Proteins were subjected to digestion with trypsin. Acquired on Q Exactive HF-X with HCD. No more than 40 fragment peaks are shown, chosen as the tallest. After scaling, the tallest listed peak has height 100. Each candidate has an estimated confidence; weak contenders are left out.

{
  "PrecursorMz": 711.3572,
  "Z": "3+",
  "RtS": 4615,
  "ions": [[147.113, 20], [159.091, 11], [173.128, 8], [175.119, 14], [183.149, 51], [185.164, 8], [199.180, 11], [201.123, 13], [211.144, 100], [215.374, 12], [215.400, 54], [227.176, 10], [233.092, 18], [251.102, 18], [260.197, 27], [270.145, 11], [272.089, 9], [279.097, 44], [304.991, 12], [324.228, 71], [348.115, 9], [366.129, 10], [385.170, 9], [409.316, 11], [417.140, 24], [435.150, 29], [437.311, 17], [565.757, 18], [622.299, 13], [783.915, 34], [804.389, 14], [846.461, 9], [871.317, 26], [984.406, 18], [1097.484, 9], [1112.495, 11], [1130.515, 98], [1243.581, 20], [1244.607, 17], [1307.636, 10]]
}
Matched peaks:
- 147.113: y1
- 260.197: y2
- 804.389: y6
- 1130.515: y9
- 565.757: y9^2
- 1243.581: y10
- 622.299: y10^2
- 783.915: y13^2
- 279.097: b2
- 366.129: b3
- 1112.495: y9-18
- 348.115: b3-18
- 435.150: b4-18
- 251.102: a2
- 324.228: int. IPL
- 437.311: int. IPLI
Putative peptide: YDSSIPLILPNDHEYDLK - probable, 90%
PTMs: none
Intensity explained: 49%
Bond coverage: 8 of 17
Order not shown by the fragments: Y1-D2, S4-I5, P6-I8, P10-D12, H13-D16